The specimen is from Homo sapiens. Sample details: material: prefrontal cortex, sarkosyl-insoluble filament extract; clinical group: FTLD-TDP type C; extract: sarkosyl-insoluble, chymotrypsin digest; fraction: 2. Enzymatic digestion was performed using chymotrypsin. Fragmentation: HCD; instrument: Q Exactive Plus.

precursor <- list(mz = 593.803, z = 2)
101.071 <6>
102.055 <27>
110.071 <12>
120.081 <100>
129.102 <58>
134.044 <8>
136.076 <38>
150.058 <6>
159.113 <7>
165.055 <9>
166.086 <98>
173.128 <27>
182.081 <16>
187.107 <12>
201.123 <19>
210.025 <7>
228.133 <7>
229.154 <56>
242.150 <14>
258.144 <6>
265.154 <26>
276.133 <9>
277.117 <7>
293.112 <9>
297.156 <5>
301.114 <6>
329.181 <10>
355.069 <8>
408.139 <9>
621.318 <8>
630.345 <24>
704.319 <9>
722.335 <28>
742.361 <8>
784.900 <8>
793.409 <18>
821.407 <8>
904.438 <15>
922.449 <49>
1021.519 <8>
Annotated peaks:
- 166.086: y1+
- 265.154: y2+
- 201.123: b2+
- 630.345: b6+
- 793.409: b7+
- 922.449: b8+
- 1021.519: b9+
- 904.438: b8-H2O+
- 173.128: a2+
- 159.113: internal-SV-CO
- 187.107: internal-SV
- 293.112: internal-YE
- 408.139: internal-DYE
- 102.055: immonium E
- 120.081: immonium F
- 136.076: immonium Y
Candidate: SLKSVDYEVF (99%)
PTMs: none | Formula: C55H83N11O18 | Explained intensity: 60% | Bonds covered: 5 of 9 | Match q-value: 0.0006 | Protein match: Acylphosphatase-2 (ACYP2, P14621) | Observed mass: 1185.591 Da